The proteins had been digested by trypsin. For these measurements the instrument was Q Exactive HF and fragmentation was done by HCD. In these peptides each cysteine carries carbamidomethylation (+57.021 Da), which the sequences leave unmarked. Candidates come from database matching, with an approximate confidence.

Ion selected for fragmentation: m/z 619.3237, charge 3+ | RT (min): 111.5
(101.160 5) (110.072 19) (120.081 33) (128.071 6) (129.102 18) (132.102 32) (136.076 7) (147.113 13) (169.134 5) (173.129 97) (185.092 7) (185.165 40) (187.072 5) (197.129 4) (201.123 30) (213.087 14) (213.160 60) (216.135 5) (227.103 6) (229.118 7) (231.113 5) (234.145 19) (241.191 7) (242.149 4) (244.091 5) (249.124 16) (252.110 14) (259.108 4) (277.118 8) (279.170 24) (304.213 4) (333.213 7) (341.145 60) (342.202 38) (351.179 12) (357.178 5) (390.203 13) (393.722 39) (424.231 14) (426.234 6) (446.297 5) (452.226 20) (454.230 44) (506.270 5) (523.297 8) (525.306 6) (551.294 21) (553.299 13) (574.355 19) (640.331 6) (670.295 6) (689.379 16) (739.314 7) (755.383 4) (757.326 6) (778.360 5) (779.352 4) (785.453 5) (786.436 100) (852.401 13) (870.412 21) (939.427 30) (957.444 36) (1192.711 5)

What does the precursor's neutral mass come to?
The value is 1854.949 Da, the product of (m/z − 1.00728) and 3.

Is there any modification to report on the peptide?
No, nothing to report.

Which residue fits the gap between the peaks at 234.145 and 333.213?
The difference is 99.068, which corresponds to valine (V), residue mass 99.068.

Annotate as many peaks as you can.
147.113: y1 +K, 234.145: y2 +S, 333.213: y3 +V, 446.297: y4 +L, 574.355: y5 +Q, 689.379: y6 +D, 786.436: y7 +P, 393.722: y7^2+, 201.123: b2 +SL, 452.226: b5 +GGH, 551.294: b6 +V, 755.383: b8 +GF, 870.412: b9 +D, 957.444: b10 +S, 129.102: y1-H2O, 216.135: y2-H2O, 279.170: y5-NH3^2+, 852.401: b9-H2O, 939.427: b10-H2O, 173.129: a2, 424.231: a5, 523.297: a6, 185.092: int. PD-CO, 185.165: int. LV-CO, 213.087: int. PD, 213.160: int. LV, 242.149: int. QL, 244.091: int. DQ, 252.110: int. GGH, 341.145: int. PDQ, 351.179: int. GGHV, 357.178: int. DQL, 454.230: int. LPDQ, 553.299: int. PDQLV, 640.331: int. PDQLVS, 110.072: imm(H), 120.081: imm(F)

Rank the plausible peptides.
SLGGHVGFDSLPDQLVSK (0.99)

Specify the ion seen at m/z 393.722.
The m/z 393.722 peak is y7^2+, meaning the last 7 residues (PDQLVSK), charge 2+.